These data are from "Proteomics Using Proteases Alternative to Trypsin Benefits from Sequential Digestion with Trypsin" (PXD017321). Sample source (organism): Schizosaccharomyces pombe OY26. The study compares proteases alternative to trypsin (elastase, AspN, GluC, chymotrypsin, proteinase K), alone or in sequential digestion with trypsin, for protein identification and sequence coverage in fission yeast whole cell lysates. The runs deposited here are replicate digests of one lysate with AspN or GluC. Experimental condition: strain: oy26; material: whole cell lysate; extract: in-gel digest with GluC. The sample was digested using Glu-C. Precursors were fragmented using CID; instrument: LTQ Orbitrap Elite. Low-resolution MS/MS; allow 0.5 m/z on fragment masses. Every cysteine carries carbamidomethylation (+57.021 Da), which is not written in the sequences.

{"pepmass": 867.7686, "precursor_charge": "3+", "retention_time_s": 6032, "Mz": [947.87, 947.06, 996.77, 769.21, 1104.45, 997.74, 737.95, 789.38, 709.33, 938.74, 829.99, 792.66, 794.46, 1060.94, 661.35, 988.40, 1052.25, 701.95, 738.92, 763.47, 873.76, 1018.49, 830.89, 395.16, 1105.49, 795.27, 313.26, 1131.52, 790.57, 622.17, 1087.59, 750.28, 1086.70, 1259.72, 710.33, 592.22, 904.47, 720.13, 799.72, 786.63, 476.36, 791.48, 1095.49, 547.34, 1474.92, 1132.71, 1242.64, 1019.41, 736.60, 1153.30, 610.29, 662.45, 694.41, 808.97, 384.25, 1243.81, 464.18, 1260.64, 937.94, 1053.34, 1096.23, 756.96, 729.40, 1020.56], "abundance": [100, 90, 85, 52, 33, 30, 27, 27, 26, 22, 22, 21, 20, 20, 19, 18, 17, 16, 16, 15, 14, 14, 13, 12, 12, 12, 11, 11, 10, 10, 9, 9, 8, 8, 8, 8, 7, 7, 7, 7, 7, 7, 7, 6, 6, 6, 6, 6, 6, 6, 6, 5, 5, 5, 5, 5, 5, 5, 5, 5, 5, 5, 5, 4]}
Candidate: [Gln->pyro-Glu]-QDAPSQVFSAISKQLNDKNATARE (very strong, 99%)
Formula: C110H177N33O40
Monoisotopic mass: 2600.2831 Da
Mass error: +0.4 ppm
Matched intensity: 60%
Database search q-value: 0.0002
Protein match: Elongation factor 3 (tef3, O94489)
Species: Schizosaccharomyces pombe
Precursor neutral mass: 2600.284 Da
Order taken from the database: Q1-A3, T21-E24
Matched peaks: y4 at 476.36, y5 at 547.34, y6 at 661.35, y7 at 789.38, y8 at 904.47, y9 at 1018.49, y10 at 1131.52, y11 at 1259.72, y12^2 at 694.41, y13^2 at 737.95, y14^2 at 794.46, y15^2 at 829.99, y16^2 at 873.76, y17^2 at 947.06, y18^2 at 996.77, y19^2 at 1060.94, y20^2 at 1104.45, y21^3 at 769.21, b4 at 395.16, b6 at 610.29, b7 at 709.33, y11-17 at 1242.64, y17-18^2 at 937.94, b5-18 at 464.18, b6-18 at 592.22, b15^2 or y22^3 at 792.66, y6 M+1 at 662.45, b7 M+1 at 710.33, y7 M+1 at 790.57, y9 M+1 at 1019.41, y10 M+1 at 1132.71, y11-17 M+1 at 1243.81, y11 M+1 at 1260.64